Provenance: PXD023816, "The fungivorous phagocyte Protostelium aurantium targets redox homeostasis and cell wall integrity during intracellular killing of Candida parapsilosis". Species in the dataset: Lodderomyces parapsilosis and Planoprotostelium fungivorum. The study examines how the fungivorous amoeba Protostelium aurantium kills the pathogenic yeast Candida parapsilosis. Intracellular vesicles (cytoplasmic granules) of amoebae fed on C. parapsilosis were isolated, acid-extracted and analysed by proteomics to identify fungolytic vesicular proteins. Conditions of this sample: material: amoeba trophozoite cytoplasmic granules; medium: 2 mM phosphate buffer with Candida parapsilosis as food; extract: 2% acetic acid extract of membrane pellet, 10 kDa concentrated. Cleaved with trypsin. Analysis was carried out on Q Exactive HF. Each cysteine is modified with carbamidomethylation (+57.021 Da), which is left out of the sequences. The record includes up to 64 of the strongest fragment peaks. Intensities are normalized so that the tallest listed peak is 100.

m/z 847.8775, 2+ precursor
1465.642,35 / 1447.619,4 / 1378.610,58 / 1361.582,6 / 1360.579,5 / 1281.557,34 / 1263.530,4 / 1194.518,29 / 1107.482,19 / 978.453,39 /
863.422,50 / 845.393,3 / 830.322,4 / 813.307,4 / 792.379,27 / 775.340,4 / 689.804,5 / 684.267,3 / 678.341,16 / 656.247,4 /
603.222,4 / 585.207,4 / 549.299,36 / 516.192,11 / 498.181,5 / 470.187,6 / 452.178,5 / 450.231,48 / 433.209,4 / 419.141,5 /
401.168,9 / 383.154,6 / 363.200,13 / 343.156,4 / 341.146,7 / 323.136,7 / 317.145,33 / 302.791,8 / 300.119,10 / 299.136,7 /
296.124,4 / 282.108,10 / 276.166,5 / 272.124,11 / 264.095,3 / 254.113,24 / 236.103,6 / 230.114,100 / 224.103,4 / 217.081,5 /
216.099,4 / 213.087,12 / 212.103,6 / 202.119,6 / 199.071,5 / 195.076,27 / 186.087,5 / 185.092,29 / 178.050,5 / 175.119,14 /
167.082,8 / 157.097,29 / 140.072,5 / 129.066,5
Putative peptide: TQSPSSEDANEVSSTR (very strong, 99%)
Mods: none
Error: +0.8 ppm
Explained intensity: 82%
Backbone bonds with an ion: 14 of 15
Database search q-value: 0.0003
Assignments: internal SP-CO at 157.10 | internal SP-H2O at 167.08 | y1 at 175.12 | internal SP at 185.09 | internal AN at 186.09 | internal SE-H2O at 199.07 | a2 at 202.12 | b2-H2O at 212.10 | b2-NH3 at 213.09 | internal QS at 216.10 | internal SE at 217.08 | b2 at 230.11 | internal SPS-H2O at 254.11 | internal SPS at 272.12 | y2 at 276.17 | b3-H2O at 299.14 | b3-NH3 at 300.12 | b3 at 317.15 | y3 at 363.20 | internal PSSE at 401.17 | internal SSED at 419.14 | y4 at 450.23 | internal PSSED at 516.19 | y5 at 549.30 | y6 at 678.34 | y13 2+ at 689.80 | y7 at 792.38 | y8 at 863.42 | y9 at 978.45 | y10 at 1107.48 | y11 at 1194.52 | y12 at 1281.56 | y13-NH3 at 1361.58 | y13 at 1378.61 | y14-H2O at 1447.62 | y14 at 1465.64